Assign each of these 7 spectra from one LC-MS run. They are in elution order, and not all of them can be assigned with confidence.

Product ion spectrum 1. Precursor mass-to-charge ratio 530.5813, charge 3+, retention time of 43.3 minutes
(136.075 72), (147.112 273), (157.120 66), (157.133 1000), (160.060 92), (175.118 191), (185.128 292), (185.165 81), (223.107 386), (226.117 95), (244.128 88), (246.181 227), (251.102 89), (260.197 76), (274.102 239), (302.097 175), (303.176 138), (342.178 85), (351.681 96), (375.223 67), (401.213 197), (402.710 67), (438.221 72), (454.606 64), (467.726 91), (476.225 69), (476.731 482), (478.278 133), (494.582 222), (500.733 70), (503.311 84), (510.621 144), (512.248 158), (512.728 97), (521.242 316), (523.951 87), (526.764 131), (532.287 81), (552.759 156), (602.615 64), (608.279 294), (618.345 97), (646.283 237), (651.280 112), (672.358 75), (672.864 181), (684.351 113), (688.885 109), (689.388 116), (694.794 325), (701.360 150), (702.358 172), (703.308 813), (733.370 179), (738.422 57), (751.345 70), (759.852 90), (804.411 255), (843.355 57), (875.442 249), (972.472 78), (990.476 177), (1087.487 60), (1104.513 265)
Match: no confident match

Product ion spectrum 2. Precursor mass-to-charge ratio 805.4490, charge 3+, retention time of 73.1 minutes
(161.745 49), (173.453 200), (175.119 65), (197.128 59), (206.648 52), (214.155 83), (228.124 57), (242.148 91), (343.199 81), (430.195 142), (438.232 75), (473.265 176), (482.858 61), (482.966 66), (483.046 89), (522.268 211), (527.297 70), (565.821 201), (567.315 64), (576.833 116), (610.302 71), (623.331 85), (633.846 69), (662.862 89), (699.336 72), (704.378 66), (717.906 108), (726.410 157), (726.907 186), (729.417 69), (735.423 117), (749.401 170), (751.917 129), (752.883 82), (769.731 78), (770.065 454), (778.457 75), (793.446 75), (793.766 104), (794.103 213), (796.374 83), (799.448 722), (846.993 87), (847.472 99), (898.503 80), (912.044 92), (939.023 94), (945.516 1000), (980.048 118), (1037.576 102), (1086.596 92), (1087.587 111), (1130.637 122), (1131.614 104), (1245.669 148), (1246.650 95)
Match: QIVDHKHVLVN(deam)GKPVNIPSYR [0.99]
Elemental formula: C109H176N32O30; Matched intensity: 59%; Backbone bonds with an ion: 11 of 20
Annotated peaks:
* 175.119 = y1+
* 197.128 = internal-PV
* 214.155 = a2+
* 242.148 = b2+
* 438.232 = b4-H2O+
* 473.265 = y8++
* 522.268 = y4+
* 527.297 = b9-NH3++
* 565.821 = y10++
* 576.833 = b10-NH3++
* 623.331 = y11++
* 633.846 = b11-H2O++
* 662.862 = b12-NH3++
* 704.378 = b6-NH3+
* 726.410 = b13-H2O++
* 726.907 = b13-NH3++
* 729.417 = y13++
* 735.423 = b13++
* 749.401 = y6+
* 799.448 = precursor-H2O+++
* 847.472 = y15++
* 945.516 = y8+
* 980.048 = y17++
* 1037.576 = y18++
* 1130.637 = y10+
* 1245.669 = y11+

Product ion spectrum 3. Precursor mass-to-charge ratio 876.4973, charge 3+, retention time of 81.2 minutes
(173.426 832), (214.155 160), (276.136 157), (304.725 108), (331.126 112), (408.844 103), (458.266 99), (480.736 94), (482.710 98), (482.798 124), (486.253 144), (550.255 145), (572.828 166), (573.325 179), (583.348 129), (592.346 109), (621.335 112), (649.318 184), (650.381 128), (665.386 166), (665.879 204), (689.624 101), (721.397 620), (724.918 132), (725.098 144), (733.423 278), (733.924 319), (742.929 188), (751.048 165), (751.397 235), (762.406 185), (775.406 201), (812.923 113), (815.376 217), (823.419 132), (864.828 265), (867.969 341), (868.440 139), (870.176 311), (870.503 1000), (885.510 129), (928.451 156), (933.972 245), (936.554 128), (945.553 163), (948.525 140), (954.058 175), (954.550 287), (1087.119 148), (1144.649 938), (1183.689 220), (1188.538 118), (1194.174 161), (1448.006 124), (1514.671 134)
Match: QIVDHKHILVN(deam)GKPVNIPSYQVK [0.65] / QIVDHKHILVNGKPVNIPSYQVK picked at isotope +1 [0.15]
Annotated peaks (first sequence):
* 214.155 = a2+
* 572.828 = y10++
* 573.325 = y10++ isotope
* 583.348 = b10-H2O++
* 592.346 = b10++
* 665.386 = y12++
* 721.397 = b6+
* 733.423 = b13-H2O++
* 733.924 = b13-NH3++
* 870.503 = precursor-H2O+++
* 885.510 = y16++
* 945.553 = b17-NH3++
* 948.525 = y8+
* 954.058 = b17++
* 1144.649 = y10+
* 1183.689 = b10+

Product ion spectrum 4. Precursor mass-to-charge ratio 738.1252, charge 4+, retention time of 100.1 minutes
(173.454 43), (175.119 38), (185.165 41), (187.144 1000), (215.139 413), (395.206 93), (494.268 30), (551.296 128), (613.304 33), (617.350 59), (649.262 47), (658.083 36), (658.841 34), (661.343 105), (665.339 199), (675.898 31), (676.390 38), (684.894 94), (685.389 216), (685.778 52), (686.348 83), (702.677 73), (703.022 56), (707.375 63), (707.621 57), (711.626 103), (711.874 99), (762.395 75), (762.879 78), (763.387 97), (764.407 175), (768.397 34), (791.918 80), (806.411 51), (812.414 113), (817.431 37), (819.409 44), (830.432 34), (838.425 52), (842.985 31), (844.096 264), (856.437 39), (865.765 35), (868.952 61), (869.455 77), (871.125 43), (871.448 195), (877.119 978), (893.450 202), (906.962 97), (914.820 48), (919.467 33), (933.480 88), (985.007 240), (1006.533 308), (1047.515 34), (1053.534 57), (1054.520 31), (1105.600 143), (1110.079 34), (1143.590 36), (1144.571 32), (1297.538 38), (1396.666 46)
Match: unknown

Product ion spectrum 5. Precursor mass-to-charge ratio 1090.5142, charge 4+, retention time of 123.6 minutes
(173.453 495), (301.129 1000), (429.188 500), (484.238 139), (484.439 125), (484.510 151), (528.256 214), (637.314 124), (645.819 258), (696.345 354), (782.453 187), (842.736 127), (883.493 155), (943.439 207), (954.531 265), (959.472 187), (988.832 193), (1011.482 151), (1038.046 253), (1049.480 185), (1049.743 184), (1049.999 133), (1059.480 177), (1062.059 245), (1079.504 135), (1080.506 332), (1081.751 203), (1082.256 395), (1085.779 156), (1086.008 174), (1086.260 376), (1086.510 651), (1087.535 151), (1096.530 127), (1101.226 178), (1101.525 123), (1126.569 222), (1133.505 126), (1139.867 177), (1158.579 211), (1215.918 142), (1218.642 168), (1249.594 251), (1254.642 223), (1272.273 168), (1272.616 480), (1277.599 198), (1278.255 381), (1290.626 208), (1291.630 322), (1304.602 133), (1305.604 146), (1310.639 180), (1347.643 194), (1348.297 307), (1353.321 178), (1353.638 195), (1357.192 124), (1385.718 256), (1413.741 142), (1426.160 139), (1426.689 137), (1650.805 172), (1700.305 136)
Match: YHQVSTDEVYGDLPLDRPDLFFTEETPLHTSSPYSSSK picked at isotope +1 [0.30]
Annotated peaks:
* 301.129 = b2+
* 429.188 = b3+
* 528.256 = b4+
* 637.314 = y12-NH3++
* 645.819 = y12++
* 696.345 = y13++
* 842.736 = y22+++
* 943.439 = y9+
* 988.832 = y26+++
* 1059.480 = b9+
* 1079.504 = y19++
* 1080.506 = y10+
* 1085.779 = precursor-H2O++++
* 1086.008 = precursor-NH3++++
* 1086.260 = precursor-NH3++++ isotope
* 1086.510 = precursor-NH3++++ 2nd isotope
* 1272.616 = y12-H2O+
* 1277.599 = y34+++
* 1290.626 = y12+
* 1291.630 = y12+ isotope
* 1304.602 = b22++
* 1310.639 = y35+++
* 1353.321 = y36+++

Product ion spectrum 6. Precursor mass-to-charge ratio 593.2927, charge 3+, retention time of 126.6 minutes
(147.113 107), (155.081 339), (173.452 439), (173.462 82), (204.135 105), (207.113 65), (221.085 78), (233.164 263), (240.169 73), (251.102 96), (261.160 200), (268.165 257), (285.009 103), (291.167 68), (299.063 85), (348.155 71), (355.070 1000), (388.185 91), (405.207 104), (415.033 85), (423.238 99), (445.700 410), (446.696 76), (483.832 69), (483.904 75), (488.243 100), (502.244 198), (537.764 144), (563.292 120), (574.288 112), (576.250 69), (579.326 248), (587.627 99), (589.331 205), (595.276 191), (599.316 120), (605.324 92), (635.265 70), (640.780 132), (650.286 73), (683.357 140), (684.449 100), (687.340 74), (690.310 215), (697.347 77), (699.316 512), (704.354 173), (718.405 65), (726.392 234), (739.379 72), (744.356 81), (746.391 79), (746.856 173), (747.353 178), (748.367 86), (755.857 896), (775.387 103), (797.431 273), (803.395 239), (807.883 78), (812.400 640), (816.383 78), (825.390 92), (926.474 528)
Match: GPLIVEQDLADALNSGK with a calcium ion in place of two protons (+37.947 Da); the site is not settled [0.90]
Annotated peaks:
* 147.113 = y1+
* 155.081 = b2+
* 204.135 = y2+
* 240.169 = a3+
* 268.165 = b3+
* 291.167 = y3+
* 388.185 = y4-NH3+
* 405.207 = y4+
* 574.288 = y16+++
* 589.331 = y6+
* 640.780 = y12-H2O++
* 687.340 = y7-NH3+
* 690.310 = y13-H2O++
* 699.316 = y13++
* 704.354 = y7+
* 746.856 = y14-H2O++
* 747.353 = y14-NH3++
* 755.857 = y14++
* 775.387 = y8+
* 803.395 = y15-H2O++
* 812.400 = y15++

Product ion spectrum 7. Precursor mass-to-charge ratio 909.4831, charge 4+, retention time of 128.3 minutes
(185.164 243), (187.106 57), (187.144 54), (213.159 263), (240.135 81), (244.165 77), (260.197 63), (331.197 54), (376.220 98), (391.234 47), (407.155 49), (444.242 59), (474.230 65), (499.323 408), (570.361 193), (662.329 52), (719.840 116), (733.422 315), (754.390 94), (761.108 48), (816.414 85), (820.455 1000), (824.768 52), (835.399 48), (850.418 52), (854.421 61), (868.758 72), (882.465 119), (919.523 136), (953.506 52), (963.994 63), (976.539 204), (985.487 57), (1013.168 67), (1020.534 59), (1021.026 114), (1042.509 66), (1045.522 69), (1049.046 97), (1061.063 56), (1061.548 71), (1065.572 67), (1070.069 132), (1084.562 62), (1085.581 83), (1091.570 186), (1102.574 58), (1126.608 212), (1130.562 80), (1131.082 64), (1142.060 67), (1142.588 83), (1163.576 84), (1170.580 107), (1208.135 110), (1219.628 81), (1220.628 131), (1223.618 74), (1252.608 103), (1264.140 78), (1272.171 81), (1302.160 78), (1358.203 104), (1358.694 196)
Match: VLYPDDISLKDKIHTVATEIYGADGVSYAPAALK picked at isotope +1 [0.90]
Elemental formula: C166H261N39O52; Matched intensity: 63%; Backbone bonds with an ion: 15 of 33
Annotated peaks:
* 185.164 = a2+
* 187.106 = internal-VS
* 213.159 = b2+
* 240.135 = internal-APA
* 260.197 = y2+
* 376.220 = b3+
* 407.155 = internal-YGAD
* 444.242 = internal-SLKD
* 499.323 = y5+
* 570.361 = y6+
* 733.422 = y7+
* 816.414 = b7+
* 820.455 = y8+
* 824.768 = b22+++
* 919.523 = y9+
* 976.539 = y10+
* 1061.063 = b19-H2O++
* 1061.548 = b19-NH3++
* 1070.069 = b19++
* 1091.570 = y11+
* 1126.608 = b20++
* 1208.135 = b21++
* 1219.628 = y13+
* 1220.628 = y13+ isotope
* 1272.171 = b23++
* 1358.203 = b25++
* 1358.694 = b25++ isotope

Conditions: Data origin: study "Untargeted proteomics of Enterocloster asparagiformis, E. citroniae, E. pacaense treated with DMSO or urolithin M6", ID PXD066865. Recorded for this sample: material: cell lysate; treatment: vehicle (DMSO); time: 4 h. enzyme=trypsin. Run on Orbitrap Fusion.